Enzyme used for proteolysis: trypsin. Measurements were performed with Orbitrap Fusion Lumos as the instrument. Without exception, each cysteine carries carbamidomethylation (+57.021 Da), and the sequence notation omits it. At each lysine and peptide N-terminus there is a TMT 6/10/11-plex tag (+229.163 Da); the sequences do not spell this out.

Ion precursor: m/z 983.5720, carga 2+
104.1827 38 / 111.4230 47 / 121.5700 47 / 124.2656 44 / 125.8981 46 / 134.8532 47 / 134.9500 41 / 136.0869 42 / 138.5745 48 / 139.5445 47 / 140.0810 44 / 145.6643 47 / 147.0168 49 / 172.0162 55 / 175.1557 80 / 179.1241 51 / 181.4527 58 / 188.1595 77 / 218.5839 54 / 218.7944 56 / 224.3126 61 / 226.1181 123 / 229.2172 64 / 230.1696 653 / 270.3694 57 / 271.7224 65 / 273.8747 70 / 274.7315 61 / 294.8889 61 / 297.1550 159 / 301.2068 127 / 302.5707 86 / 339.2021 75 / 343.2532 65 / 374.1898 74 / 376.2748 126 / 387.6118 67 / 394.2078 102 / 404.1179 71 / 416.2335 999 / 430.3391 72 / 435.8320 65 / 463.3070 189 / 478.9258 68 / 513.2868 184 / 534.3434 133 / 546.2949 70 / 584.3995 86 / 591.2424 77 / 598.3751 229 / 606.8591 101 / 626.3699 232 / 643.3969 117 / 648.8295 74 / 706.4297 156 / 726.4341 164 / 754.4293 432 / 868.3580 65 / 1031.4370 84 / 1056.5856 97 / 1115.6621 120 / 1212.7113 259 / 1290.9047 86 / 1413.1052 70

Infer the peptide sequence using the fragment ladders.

Precursor m/z 983.5720 at 2+ works out to 1965.129 Da neutral mass.

The y ladder begins at 19.018 (water plus a proton) and is read from the C-terminus:
y1 376.2748: +357.2570 = K(+229.16)
y2 463.3070: +87.0322 = S
y3 534.3434: +71.0364 = A
y5 706.4297: +172.0863 = a gap consistent with A + T
y? 1115.6621: +409.2324 = a gap, not read here
y? 1212.7113: +97.0492 = P
Mass difference, last y ion to MH+: 753.43 = a gap, not read here

The b series is read from the N-terminus and starts from a proton (1.007):
b1 301.2068: +300.1995 = A with the terminal +229.16
b2 416.2335: +115.0267 = D
b3 513.2868: +97.0533 = P
b4 626.3699: +113.0831 = L/I
b5 754.4293: +128.0594 = Q

Partial sequence: ADPLQP[gap 409.2324][gap 172.0863]ASK. Leu and Ile weigh the same, so both are written L.

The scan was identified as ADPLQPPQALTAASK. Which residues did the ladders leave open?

PQAL accounts for the 409.2324 gap (calc. 409.233).
TA accounts for the 172.0863 gap (calc. 172.085).
The whole peptide comes to 1965.130 Da, against 1965.129 measured.

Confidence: confident, 99%
Peak assignments: 226.1181 is int(QP), 230.1696 is tag ion, 297.1550 is int(PQA), 301.2068 is b1, 339.2021 is int(PLQ), 376.2748 is y1, 394.2078 is int(PPQA), 416.2335 is b2, 463.3070 is y2, 513.2868 is b3, 534.3434 is y3, 598.3751 is a4, 606.8591 is y10^2, 626.3699 is b4, 706.4297 is y5, 726.4341 is a5, 754.4293 is b5, 1115.6621 is y9, 1212.7113 is y10